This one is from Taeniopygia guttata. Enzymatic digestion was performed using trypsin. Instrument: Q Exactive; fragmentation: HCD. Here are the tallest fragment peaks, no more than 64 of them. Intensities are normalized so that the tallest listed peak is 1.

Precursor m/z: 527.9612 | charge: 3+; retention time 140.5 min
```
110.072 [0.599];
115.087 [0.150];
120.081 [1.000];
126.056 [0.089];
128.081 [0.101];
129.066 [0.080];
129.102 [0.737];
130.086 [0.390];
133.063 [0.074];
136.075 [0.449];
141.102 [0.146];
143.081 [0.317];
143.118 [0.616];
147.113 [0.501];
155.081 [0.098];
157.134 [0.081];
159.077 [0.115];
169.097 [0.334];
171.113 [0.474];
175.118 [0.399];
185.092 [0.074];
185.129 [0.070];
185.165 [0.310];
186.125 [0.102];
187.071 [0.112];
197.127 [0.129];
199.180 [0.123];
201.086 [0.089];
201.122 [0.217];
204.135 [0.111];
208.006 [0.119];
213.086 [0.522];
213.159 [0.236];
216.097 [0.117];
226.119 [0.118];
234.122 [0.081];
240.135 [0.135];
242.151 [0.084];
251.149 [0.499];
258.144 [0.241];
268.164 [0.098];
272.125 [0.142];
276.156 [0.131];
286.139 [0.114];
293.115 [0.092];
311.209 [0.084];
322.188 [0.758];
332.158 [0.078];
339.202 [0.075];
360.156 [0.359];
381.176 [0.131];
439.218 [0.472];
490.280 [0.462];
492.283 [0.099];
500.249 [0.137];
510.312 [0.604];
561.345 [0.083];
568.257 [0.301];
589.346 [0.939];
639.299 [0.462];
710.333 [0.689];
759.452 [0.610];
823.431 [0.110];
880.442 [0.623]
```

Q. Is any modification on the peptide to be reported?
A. No, nothing to report.

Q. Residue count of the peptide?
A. Its length is 15 residues.

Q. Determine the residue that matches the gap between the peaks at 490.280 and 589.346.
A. It works out to 99.066, which fits valine (V) (residue mass 99.068).

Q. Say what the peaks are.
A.
147.11 y1
276.16 y2
439.22 y3
568.26 y4
639.30 y5
710.33 y6
880.44 y8
251.15 b2
322.19 b3
490.28 b5
589.35 b6
759.45 b8
129.10 y1-H2O
130.09 y1-NH3
258.14 y2-H2O
201.12 b4-H2O 2+
115.09 internal AA-CO
141.10 internal AP-CO
143.08 internal AA
143.12 internal AV-CO
157.13 internal LA-CO
169.10 internal AP
171.11 internal AV
185.13 internal LA
185.17 internal VL-CO
201.09 internal AE
213.16 internal VL
240.14 internal APA
242.15 internal GLA
268.16 internal PAV
272.13 internal AAE
293.12 internal EY
339.20 internal APAV
110.07 imm(H)
136.08 imm(Y)

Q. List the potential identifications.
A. {"LHAPAVLGLAAEYEK": "firm, 99%"}

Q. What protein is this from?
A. Albumin (LOC751979, A0A674HGM4), residues 177 to 191.

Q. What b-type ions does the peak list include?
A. b2, b3, b5, b6 and b8.